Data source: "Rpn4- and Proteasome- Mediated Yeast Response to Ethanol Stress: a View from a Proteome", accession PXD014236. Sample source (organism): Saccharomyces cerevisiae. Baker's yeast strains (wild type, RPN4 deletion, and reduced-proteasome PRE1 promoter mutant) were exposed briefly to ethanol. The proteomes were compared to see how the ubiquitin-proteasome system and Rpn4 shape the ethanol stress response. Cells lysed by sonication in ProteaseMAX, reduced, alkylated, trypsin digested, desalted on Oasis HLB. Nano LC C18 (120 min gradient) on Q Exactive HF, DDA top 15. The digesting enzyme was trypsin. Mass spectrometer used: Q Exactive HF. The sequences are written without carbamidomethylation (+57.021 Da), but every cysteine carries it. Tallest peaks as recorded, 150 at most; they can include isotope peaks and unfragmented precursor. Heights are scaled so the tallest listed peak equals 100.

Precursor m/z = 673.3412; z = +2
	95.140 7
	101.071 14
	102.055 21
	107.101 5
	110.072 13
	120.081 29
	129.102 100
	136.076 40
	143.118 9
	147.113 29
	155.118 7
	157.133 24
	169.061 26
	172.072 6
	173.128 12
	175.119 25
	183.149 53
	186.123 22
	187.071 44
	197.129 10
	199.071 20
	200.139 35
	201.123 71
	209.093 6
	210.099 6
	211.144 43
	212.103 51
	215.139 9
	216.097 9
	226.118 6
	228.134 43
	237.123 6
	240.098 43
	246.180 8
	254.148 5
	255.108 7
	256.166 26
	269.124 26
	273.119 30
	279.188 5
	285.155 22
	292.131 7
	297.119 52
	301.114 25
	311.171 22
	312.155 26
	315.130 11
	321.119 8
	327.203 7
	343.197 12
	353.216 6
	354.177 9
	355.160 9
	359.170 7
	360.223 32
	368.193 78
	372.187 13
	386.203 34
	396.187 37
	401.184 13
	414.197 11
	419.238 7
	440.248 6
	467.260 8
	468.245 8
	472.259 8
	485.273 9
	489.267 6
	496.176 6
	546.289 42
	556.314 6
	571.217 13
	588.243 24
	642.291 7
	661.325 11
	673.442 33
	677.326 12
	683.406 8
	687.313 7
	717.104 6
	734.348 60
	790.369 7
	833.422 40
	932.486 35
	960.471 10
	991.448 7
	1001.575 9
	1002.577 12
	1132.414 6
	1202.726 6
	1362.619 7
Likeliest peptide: EGAGVVVGMGENVK
P(correct): 99%
Matched intensity: 43%; Backbone bonds with an ion: 11 of 13; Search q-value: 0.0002; Precursor neutral mass: 1344.668 Da; Order not shown by the fragments: E1-G2, A3-G4
Explained peaks: y1 (147.113), y2 (246.180), y3 (360.223), y4 (489.267), y5 (546.289), y6 (677.326), y7 (734.348), y8 (833.422), y9 (932.486), b2 (187.071), b4 (315.130), b5 (414.197), y1-H2O (129.102), y3-NH3 (343.197), b2-H2O (169.061), b3-H2O (240.098), b4-H2O (297.119), b5-H2O (396.187), a1 (102.055), a5 (386.203), internal AGV (228.134), internal GVV (256.166), internal GAGV (285.155), internal GEN (301.114), internal AGVV (327.203)